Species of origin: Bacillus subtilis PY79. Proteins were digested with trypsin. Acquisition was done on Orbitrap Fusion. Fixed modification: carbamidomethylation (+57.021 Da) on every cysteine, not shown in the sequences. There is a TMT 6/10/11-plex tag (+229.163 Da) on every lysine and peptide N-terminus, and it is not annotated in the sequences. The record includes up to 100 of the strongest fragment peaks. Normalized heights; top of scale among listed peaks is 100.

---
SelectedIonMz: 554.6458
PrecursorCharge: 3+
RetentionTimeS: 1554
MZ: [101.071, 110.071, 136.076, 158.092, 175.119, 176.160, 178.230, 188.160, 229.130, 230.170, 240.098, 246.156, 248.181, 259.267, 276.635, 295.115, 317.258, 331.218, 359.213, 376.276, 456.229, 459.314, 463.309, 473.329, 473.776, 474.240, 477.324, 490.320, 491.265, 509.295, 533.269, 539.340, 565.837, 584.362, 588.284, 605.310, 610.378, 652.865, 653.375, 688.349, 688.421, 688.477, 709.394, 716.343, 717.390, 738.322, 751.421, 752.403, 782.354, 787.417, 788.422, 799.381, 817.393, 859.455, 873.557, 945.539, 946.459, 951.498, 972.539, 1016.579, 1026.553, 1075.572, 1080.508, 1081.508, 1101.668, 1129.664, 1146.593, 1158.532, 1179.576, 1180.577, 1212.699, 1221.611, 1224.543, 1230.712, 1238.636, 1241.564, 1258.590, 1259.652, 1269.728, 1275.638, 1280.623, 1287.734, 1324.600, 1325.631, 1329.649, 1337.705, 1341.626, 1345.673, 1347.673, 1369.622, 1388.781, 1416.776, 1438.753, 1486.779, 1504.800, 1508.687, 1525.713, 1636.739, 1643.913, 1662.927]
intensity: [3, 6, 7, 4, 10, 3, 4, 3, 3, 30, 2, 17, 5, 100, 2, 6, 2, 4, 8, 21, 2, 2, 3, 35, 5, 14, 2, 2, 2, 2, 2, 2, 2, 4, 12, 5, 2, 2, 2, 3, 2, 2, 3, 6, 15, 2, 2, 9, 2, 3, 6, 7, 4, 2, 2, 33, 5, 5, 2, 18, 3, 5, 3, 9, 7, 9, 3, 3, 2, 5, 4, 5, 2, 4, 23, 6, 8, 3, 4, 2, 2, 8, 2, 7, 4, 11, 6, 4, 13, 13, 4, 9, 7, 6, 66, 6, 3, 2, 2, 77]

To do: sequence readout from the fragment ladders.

A neutral mass of 1660.916 Da follows from the precursor at m/z 554.6458 with charge 3+.

y series, read from the C-terminus, beginning at water plus a proton (19.018):
y1 175.119: +156.101 = R
y2 246.156: +71.037 = A
y? 533.269: +287.113 = a gap that could be T + W
y? 717.390: +184.121 = a gap that could be A + L/I
y? 946.459: +229.069 = a gap that could be D + N
Gap between the last y ion and the whole peptide (MH+): 715.46 = a gap that could be E + K(+229.16), after taking off the terminal +229.16

From the N-terminus, the b series, with one proton (1.007) as its origin:
b1 359.213: +358.206 = E with the terminal +229.16
b? 945.539: +586.326 = a gap, left open
b? 1016.579: +71.040 = A
b? 1129.664: +113.085 = L/I
b? 1230.712: +101.048 = T
b? 1287.734: +57.022 = G
b? 1416.776: +129.042 = E
Whole peptide (MH+, less water) minus the last b ion: 227.14 = a gap that could be A + R, or L/I + N, or Q + V

b 359.213 plus y 946.459 differs from the neutral mass plus two protons by 357.26 = K(+229.16)

Reading, N- to C-terminus: EK[gap 229.069]ALTGEAR (unresolved stretches are given as masses). L = Leu or Ile.

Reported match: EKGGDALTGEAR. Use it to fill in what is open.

GGD weighs 229.070, for the gap of 229.069.
The peptide's calculated mass is 1660.915 Da.

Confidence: 0.99
Interpreted peaks:
m/z 158.092: y1-NH3
m/z 175.119: y1
m/z 229.130: y2-NH3
m/z 230.170: cleaved tag
m/z 246.156: y2
m/z 331.218: a1
m/z 359.213: b1
m/z 533.269: y5
m/z 688.477: a2
m/z 717.390: y7
m/z 945.539: b5
m/z 946.459: y10
m/z 1016.579: b6
m/z 1101.668: a7
m/z 1129.664: b7
m/z 1212.699: b8-H2O
m/z 1230.712: b8
m/z 1269.728: b9-H2O
m/z 1287.734: b9
m/z 1388.781: a10
m/z 1416.776: b10